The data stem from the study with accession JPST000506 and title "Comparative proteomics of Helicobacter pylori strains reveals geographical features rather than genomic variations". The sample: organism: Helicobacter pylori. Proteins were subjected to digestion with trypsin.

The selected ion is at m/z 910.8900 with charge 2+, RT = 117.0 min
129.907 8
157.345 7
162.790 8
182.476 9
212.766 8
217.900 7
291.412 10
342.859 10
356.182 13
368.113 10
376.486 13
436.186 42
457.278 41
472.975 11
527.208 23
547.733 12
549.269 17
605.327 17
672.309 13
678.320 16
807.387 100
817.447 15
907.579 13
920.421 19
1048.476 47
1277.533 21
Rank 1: QTENANDGANQELC(cam)EK [high, 90%]
Mods: carbamidomethylation on C14; Chemical formula: C70H113N23O32S; Precursor mass error: +0.6 ppm; Intensity explained: 36%; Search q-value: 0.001; Measured neutral mass: 1819.765 Da
Fragment annotation:
129.907 8 unassigned
157.345 7 unassigned
162.790 8 unassigned
182.476 9 unassigned
212.766 8 unassigned
217.900 7 unassigned
291.412 10 unassigned
342.859 10 unassigned
356.182 13 unassigned
368.113 10 unassigned
376.486 13 unassigned
436.186 42 y3
457.278 41 unassigned
472.975 11 unassigned
527.208 23 b5-NH3
547.733 12 unassigned
549.269 17 y4
605.327 17 unassigned
672.309 13 unassigned
678.320 16 y5
807.387 100 unassigned
817.447 15 unassigned
907.579 13 unassigned
920.421 19 y7
1048.476 47 y9
1277.533 21 y11